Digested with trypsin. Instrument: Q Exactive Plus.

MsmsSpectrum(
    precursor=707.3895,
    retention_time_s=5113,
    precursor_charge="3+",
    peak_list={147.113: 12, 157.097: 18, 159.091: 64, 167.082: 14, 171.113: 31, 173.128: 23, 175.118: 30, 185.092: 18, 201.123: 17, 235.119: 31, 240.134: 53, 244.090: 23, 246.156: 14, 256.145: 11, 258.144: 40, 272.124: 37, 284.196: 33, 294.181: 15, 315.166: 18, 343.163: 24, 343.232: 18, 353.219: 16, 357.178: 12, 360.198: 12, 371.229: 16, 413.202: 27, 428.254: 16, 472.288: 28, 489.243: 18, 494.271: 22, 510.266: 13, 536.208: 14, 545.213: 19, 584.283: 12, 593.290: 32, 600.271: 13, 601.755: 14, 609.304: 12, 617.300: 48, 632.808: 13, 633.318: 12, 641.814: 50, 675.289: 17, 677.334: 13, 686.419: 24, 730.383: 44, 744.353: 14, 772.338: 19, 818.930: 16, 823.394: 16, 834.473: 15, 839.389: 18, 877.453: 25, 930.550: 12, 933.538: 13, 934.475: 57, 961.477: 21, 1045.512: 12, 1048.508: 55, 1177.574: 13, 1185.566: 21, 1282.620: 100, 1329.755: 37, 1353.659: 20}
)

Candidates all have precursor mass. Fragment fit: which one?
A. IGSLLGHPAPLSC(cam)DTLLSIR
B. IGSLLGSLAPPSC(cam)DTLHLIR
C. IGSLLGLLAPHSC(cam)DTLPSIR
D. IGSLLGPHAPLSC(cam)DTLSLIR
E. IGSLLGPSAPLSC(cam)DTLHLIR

C, sequence IGSLLGLLAPHSC(cam)DTLPSIR. Matched b and y ions: 5 for A, 5 for B, 15 for C, 5 for D and 5 for E.

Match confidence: very strong
Fragment matches:
175.12 y1
472.29 y4
686.42 y6
961.48 y8
1048.51 y9
1185.57 y10
593.29 y10^2+
1282.62 y11
641.81 y11^2+
1353.66 y12
677.33 y12^2+
818.93 y15^2+
171.11 b2
258.14 b3
371.23 b4
584.28 y10-18^2+
632.81 y11-18^2+
240.13 b3-18
353.22 b4-18
343.23 a4
284.20 LLG internal
Probably co-isolated: VPQTC(cam)WVAGWGFLQENAR, 3+, precursor 707.01. Ions: y2 246.16, y3 360.20, y4 489.24, y5 617.30, y6 730.38, y7 877.45, y8 934.48, y10 1177.57